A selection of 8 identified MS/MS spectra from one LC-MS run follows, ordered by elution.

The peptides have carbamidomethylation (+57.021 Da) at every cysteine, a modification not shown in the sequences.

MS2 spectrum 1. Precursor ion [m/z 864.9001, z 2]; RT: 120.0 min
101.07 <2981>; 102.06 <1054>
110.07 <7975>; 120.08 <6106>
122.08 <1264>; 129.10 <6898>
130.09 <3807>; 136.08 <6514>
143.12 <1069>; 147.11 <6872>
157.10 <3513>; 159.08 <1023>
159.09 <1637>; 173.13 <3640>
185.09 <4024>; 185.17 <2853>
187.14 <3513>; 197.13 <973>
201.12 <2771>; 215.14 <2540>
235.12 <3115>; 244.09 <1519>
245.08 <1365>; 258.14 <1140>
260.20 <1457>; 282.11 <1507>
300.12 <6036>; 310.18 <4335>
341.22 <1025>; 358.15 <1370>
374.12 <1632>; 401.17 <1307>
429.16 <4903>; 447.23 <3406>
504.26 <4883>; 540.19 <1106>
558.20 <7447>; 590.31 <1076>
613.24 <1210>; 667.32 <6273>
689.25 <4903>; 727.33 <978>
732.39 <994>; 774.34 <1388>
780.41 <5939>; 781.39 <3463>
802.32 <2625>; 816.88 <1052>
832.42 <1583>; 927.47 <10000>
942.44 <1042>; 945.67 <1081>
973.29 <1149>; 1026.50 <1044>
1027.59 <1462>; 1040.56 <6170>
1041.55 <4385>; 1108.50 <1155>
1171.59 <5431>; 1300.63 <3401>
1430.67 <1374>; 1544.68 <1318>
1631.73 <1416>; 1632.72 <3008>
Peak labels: 102.06 -> imm. E | 110.07 -> imm. H | 120.08 -> imm. F | 129.10 -> y1-H2O | 130.09 -> y1-NH3 | 136.08 -> imm. Y | 147.11 -> y1 | 157.10 -> a2 | 185.09 -> b2 | 245.08 -> int DE | 282.11 -> b3-H2O | 300.12 -> b3 | 310.18 -> y2 | 358.15 -> int YGH | 374.12 -> int DEE | 401.17 -> a4 | 429.16 -> b4 | 447.23 -> y3 | 504.26 -> y4 | 540.19 -> b5-H2O | 558.20 -> b5 | 667.32 -> y5 | 689.25 -> b6 | 774.34 -> a7 | 780.41 -> y6 | 802.32 -> b7 | 927.47 -> y7 | 1040.56 -> y8 | 1171.59 -> y9 | 1300.63 -> y10 | 1544.68 -> y12 | 1631.73 -> y13
Candidates:
#1 PSDEEMLFIYGHYK	secure, 99%

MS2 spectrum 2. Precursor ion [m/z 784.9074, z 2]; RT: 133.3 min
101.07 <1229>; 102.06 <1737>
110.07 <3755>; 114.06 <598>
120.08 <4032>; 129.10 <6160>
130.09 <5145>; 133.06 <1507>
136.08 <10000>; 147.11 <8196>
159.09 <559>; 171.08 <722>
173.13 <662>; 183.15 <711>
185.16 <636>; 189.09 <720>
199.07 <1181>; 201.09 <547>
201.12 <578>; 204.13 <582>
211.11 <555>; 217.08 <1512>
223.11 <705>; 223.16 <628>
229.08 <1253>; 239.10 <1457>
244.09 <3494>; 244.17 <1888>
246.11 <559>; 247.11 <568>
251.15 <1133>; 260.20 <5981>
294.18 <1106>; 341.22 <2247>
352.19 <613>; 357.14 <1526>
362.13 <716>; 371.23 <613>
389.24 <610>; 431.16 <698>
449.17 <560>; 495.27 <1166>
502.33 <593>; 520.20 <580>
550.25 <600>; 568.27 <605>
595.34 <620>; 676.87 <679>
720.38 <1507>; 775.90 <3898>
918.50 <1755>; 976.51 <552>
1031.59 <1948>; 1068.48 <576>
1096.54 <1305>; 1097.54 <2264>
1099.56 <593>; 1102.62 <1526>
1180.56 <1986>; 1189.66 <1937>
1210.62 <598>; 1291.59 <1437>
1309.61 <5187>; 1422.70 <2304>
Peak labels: 102.06 -> a1 | 129.10 -> y1-H2O | 130.09 -> y1-NH3 | 136.08 -> imm. Y | 147.11 -> y1 | 189.09 -> a2 | 199.07 -> b2-H2O | 217.08 -> b2 | 260.20 -> y2 | 362.13 -> b3-H2O | 371.23 -> y3-H2O | 389.24 -> y3 | 449.17 -> b4-H2O | 502.33 -> y4 | 520.20 -> b5-H2O | 595.34 -> y10^2+ | 676.87 -> y11^2+ | 720.38 -> y12^2+ | 775.90 -> prec-H2O^2+ | 918.50 -> y7 | 1031.59 -> y8 | 1102.62 -> y9 | 1180.56 -> b10 | 1189.66 -> y10 | 1291.59 -> b11-H2O | 1309.61 -> b11 | 1422.70 -> b12
Candidates:
#1 ESYSALMRELELK	secure, 99%

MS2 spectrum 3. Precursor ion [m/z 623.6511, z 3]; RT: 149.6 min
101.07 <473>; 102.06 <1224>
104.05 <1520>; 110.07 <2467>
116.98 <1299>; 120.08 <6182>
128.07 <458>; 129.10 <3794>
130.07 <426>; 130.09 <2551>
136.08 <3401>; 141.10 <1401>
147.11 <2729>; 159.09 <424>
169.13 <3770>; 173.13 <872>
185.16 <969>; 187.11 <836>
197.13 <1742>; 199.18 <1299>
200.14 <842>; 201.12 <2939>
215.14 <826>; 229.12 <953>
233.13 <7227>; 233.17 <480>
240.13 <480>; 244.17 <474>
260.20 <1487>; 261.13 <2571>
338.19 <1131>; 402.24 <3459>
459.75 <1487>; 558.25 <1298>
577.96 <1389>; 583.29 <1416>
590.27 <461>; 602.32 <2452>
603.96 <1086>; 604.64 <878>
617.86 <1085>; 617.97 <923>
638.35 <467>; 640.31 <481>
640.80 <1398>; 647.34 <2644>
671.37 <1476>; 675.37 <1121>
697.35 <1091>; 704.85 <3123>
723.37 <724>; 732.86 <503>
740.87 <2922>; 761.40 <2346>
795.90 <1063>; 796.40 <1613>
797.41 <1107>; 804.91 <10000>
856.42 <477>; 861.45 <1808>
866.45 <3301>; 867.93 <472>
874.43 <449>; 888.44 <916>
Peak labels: 104.05 -> imm. M | 120.08 -> imm. F | 129.10 -> y1-H2O | 130.09 -> y1-NH3 | 147.11 -> y1 | 173.13 -> int LS-CO | 197.13 -> b2-CH4SO | 201.12 -> int LS | 229.12 -> int LD | 233.13 -> a2 | 261.13 -> b2 | 402.24 -> y6^2+ | 459.75 -> y7^2+ | 558.25 -> b5-H2O | 602.32 -> prec-CH4SO^3+ | 617.97 -> prec-NH3^3+ | 638.35 -> y10-H2O^2+ | 647.34 -> y10^2+ | 704.85 -> y11^2+ | 761.40 -> y12^2+ | 795.90 -> b13-H2O^2+ | 796.40 -> b13-NH3^2+ | 804.91 -> b13^2+ | 861.45 -> y14^2+
Candidates:
#1 M[Oxidation]LSLDFLDDVRRMNK	secure, 99%

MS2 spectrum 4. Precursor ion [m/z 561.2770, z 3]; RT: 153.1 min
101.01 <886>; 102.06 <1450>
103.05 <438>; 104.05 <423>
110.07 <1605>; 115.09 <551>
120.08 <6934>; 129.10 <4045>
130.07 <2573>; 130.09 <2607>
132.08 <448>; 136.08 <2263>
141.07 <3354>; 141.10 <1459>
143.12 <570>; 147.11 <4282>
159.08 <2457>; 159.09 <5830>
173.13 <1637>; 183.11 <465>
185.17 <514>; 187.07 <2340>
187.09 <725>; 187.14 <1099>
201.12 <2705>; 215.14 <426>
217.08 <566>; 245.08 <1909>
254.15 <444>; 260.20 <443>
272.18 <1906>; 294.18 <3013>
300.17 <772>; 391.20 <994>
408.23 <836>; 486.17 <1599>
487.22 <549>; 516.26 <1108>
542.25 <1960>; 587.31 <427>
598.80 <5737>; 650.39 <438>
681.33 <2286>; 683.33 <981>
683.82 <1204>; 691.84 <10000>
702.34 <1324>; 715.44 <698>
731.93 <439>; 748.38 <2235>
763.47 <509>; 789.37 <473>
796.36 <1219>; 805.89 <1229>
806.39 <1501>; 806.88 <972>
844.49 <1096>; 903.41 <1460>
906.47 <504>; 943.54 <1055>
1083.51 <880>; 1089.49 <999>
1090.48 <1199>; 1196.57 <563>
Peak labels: 104.05 -> imm. M | 120.08 -> imm. F | 129.10 -> y1-H2O | 130.09 -> y1-NH3 | 147.11 -> y1 | 159.08 -> a2 | 159.09 -> imm. W | 187.07 -> b2 | 272.18 -> int IW-CO | 294.18 -> y2 | 300.17 -> int IW | 391.20 -> y3-NH3 | 408.23 -> y3 | 516.26 -> int LMRN[Deamidated] | 542.25 -> y8^2+ | 587.31 -> int WLMR | 598.80 -> y9^2+ | 681.33 -> y5 | 683.33 -> y10-NH3^2+ | 691.84 -> y10^2+ | 748.38 -> y11^2+ | 796.36 -> y6 | 805.89 -> y12^2+ | 806.39 -> y12^2+ M+1 | 1083.51 -> y8
Candidates:
#1 ADIWLMRN[Deamidated]SWNFK	secure, 99%

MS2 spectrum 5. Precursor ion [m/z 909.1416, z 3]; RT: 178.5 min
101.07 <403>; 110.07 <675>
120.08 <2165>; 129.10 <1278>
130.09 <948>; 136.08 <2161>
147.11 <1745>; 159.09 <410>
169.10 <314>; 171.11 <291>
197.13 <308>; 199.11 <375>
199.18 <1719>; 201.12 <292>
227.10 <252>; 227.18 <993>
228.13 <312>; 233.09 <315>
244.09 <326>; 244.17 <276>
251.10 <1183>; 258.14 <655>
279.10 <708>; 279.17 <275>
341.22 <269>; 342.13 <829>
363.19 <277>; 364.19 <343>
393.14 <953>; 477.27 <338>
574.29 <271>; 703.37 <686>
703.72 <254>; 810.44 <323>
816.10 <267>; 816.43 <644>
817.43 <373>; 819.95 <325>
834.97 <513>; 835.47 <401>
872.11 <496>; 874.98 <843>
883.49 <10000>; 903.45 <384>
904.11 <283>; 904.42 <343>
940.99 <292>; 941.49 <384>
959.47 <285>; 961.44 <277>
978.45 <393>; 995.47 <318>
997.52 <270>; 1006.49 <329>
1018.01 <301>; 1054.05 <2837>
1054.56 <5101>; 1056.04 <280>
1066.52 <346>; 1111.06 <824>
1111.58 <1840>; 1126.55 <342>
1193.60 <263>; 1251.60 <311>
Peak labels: 101.07 -> imm. Q | 129.10 -> y1-H2O | 130.09 -> y1-NH3 | 136.08 -> imm. Y | 147.11 -> y1 | 199.11 -> int PE-CO | 199.18 -> a2 | 201.12 -> int LS | 227.10 -> int PE | 227.18 -> b2 | 228.13 -> int LN | 251.10 -> int YN[Deamidated]-CO | 258.14 -> y2-H2O | 279.10 -> int YN[Deamidated] | 341.22 -> b3 | 342.13 -> int N[Deamidated]PE | 363.19 -> y3 | 393.14 -> int NYN[Deamidated] | 834.97 -> y15^2+ | 874.98 -> y16-NH3^2+ | 883.49 -> y16^2+ | 1054.05 -> y19^2+ | 1054.56 -> y19^2+ M+1
Candidates:
#1 LLNYN[Deamidated]PEDPPGSEVLRIQNVLSEK	probable, 85%

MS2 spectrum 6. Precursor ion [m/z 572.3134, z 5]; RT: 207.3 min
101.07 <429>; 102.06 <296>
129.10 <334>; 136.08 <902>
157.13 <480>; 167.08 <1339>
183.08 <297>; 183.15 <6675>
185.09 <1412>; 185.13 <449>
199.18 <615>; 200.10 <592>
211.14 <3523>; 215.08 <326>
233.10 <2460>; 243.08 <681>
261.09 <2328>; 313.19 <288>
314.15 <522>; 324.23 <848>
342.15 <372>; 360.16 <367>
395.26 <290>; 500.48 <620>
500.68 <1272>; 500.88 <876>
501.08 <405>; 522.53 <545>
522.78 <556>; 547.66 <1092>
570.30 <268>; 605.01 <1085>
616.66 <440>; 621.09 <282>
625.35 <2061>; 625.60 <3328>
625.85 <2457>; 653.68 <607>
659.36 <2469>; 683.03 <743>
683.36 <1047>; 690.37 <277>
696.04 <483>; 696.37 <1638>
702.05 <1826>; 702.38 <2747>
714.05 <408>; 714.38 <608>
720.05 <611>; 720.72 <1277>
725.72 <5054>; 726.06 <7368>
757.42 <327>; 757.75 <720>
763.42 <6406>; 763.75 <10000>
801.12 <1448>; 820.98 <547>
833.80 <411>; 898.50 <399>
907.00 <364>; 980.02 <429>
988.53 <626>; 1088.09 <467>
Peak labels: 101.07 -> imm. Q | 102.06 -> a1 | 129.10 -> y1-H2O | 136.08 -> imm. Y | 233.10 -> a2 | 243.08 -> b2-H2O | 261.09 -> b2 | 313.19 -> int IAQ | 324.23 -> int PII | 342.15 -> b3-H2O | 360.16 -> b3 | 395.26 -> int PIIA | 500.48 -> y22^5+ | 500.68 -> y22^5+ M+1 | 500.88 -> y22^5+ M+2 | 501.08 -> y22^5+ M+3 | 547.66 -> y14^3+ | 570.30 -> b5 | 605.01 -> y16^3+ | 659.36 -> y17^3+ | 702.05 -> y18^3+ | 702.38 -> y18^3+ M+1 | 725.72 -> y19^3+ | 726.06 -> y19^3+ M+1 | 763.42 -> y20^3+ | 763.75 -> y20^3+ M+1 | 801.12 -> y21^3+ | 820.98 -> y14^2+ | 898.50 -> y16-NH3^2+ | 907.00 -> y16^2+ | 980.02 -> y17-NH3^2+ | 988.53 -> y17^2+ | 1088.09 -> y19^2+
Candidates:
#1 EMVPIIAQYGDVLVRNLRREAETGK	probable, 90%

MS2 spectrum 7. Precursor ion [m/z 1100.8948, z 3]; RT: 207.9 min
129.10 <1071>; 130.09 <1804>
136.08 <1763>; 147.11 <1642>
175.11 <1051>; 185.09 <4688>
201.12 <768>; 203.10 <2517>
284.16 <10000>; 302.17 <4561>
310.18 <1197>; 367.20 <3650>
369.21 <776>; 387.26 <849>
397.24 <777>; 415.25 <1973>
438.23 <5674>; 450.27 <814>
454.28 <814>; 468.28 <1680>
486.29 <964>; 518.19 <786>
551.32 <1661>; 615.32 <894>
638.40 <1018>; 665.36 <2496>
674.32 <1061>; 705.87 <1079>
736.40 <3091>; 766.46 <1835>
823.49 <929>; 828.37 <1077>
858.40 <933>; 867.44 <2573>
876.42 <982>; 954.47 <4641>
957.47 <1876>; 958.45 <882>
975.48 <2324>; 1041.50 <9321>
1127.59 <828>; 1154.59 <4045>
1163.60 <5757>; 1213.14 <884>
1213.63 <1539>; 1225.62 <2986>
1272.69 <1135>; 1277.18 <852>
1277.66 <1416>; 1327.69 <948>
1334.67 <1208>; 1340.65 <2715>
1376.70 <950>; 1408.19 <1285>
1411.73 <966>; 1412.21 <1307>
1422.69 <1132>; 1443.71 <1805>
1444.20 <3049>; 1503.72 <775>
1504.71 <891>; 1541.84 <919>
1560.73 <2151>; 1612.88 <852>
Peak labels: 129.10 -> y1-H2O | 130.09 -> y1-NH3 | 136.08 -> imm. Y | 147.11 -> y1 | 175.11 -> a2 | 185.09 -> b2-H2O | 201.12 -> int TV | 203.10 -> b2 | 284.16 -> b3-H2O | 302.17 -> b3 | 310.18 -> y2 | 367.20 -> y3 | 387.26 -> a4 | 397.24 -> b4-H2O | 415.25 -> b4 | 438.23 -> y4 | 454.28 -> int PRVT | 468.28 -> b5-H2O | 486.29 -> b5 | 551.32 -> y5 | 615.32 -> b6-H2O | 638.40 -> int PRVTIA | 665.36 -> y6 | 705.87 -> b13-H2O^2+ | 736.40 -> y7 | 858.40 -> b8-H2O | 867.44 -> y8 | 876.42 -> b8 | 954.47 -> y9 | 957.47 -> b9-H2O | 958.45 -> b9-NH3 | 975.48 -> b9 | 1041.50 -> y10 | 1154.59 -> y11 | 1163.60 -> y22^2+ | 1213.14 -> y23^2+ | 1213.63 -> y23^2+ M+1 | 1225.62 -> y12 | 1334.67 -> y25^2+ | 1340.65 -> y13 | 1408.19 -> y26^2+ | 1411.73 -> b13-NH3 | 1443.71 -> y27^2+ | 1503.72 -> y14 | 1541.84 -> b14 | 1560.73 -> y15 | 1612.88 -> b15
Candidates:
#1 TTVLAM[Oxidation]DQVPRVTIAQGYDALSSMANIAGYK	secure, 99%

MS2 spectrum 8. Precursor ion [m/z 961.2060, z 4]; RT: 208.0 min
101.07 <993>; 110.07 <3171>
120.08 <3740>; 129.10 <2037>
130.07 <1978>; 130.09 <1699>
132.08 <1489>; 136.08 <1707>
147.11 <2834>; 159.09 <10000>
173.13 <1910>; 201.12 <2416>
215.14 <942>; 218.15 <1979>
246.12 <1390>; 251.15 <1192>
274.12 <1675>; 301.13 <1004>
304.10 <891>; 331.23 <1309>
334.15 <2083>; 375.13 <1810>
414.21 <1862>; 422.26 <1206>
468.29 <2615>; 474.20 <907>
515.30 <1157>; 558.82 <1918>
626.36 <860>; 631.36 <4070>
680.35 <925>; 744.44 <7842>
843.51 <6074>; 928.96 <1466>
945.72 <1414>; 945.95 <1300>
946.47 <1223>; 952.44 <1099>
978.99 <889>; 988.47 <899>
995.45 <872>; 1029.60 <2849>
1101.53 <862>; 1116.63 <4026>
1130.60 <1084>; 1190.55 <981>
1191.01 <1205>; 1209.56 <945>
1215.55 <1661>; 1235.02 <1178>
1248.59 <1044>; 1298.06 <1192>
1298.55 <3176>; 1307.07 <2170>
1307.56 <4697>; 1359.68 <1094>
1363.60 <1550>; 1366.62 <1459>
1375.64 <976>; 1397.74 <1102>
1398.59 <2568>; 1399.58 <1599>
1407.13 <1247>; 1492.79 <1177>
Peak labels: 110.07 -> imm. H | 120.08 -> imm. F | 129.10 -> y1-H2O | 130.09 -> y1-NH3 | 136.08 -> imm. Y | 147.11 -> y1 | 159.09 -> imm. W | 173.13 -> a2 | 201.12 -> b2 | 218.15 -> y2 | 246.12 -> int SW-CO | 251.15 -> int HL | 274.12 -> int SW | 301.13 -> int YH | 331.23 -> y3 | 414.21 -> int LYH | 422.26 -> y7^2+ | 468.29 -> y4 | 515.30 -> y8^2+ | 558.82 -> y9^2+ | 631.36 -> y5 | 744.44 -> y6 | 843.51 -> y7 | 1029.60 -> y8 | 1116.63 -> y9 | 1191.01 -> b21-NH3^2+ | 1215.55 -> b11 | 1235.02 -> b22^2+ | 1298.06 -> b24-H2O^2+ | 1298.55 -> b24-NH3^2+ | 1307.07 -> b24^2+ | 1307.56 -> b24^2+ M+1 | 1363.60 -> b25^2+ | 1398.59 -> b26-NH3^2+ | 1407.13 -> b26^2+
Candidates:
#1 LSDEDIRAEADTFM[Oxidation]FEGHDTTASGLSWVLYHLAK	probable, 90%

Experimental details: Derived from Homo sapiens. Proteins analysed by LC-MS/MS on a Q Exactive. Sample conditions: method: Q Exactive, LC-MS/MS. Digested with trypsin. Fragmentation: HCD.